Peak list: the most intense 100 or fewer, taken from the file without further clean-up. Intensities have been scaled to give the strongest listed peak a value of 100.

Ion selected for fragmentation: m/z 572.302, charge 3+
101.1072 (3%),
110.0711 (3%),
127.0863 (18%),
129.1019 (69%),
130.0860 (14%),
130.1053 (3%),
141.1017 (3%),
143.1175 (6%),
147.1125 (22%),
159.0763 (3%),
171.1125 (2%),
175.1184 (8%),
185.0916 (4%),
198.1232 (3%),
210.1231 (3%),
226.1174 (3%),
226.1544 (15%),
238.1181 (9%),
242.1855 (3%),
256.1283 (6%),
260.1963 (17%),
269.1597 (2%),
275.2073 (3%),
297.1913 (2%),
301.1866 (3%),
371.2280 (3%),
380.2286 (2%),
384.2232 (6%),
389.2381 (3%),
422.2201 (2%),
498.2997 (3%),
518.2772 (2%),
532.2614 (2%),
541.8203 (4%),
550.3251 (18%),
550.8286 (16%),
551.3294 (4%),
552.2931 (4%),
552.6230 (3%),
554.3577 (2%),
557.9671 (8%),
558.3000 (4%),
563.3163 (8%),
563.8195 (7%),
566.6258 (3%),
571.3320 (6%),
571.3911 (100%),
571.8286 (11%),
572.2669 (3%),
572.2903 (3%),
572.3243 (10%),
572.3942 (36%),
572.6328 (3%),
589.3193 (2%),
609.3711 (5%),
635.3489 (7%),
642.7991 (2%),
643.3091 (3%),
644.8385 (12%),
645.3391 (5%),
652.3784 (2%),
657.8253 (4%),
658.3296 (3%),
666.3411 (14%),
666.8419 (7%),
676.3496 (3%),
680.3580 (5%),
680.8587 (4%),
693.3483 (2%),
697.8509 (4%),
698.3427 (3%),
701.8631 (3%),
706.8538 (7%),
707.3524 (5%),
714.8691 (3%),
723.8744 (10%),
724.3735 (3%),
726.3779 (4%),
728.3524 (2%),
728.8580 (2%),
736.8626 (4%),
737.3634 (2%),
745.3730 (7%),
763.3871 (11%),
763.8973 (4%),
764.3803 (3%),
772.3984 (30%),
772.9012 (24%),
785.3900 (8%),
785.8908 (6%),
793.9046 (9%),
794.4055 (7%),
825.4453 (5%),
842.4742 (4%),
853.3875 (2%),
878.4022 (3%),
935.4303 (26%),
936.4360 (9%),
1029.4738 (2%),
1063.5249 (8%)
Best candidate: [Carbamyl]-KPSAPKKGDSSAEELK
Reliability: 98%
Modified residues: carbamylation on the N-terminus
Matched intensity: 44%
Precursor neutral mass: 1713.884 Da
Order not shown by the fragments: P5-K6
Marked peaks: y1-H2O (129.1019), y15++ (772.3984), y9 (935.4303), y15++ iso1 (772.9012), y1 (147.1125), y2 (260.1963), y1-NH3 (130.0860), y12++ (644.8385), y7 (763.3871), y14++ (723.8744), internal-PSA-H2O (238.1181), y9 iso1 (936.4360), y10 (1063.5249), y7-H2O (745.3730), b6-NH3 (635.3489), internal-SAPK (384.2232), internal-PSA (256.1283), y12++ iso1 (645.3391), internal-PSAPKK (609.3711), y13++ (680.3580), y13++ iso1 (680.8587), imm K (101.1072), y3 (389.2381), y6 (676.3496), precursor-NH3+++ (566.6258), y8 (878.4022), y14-H2O++ (714.8691), y1-H2O iso1 (130.1053), y14++ iso1 (724.3735), y3-H2O (371.2280), y2-H2O (242.1855), y5 (589.3193), b2 (269.1597), b6 (652.3784), b14++ (728.3524), y4 (518.2772), b14++ iso1 (728.8580), y10++ (532.2614), internal-APK (297.1913)

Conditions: In terms of species, the sample is from Homo sapiens. The sample: clinical group: histologically normal; time: adult; material: CD4+ T cells; extract: SDS-PAGE gel protein fractionation; method: gel fractionation, LTQ Orbitrap Velos; fraction: 05. Protein digestion was performed with trypsin. MS2 fragmentation method: HCD.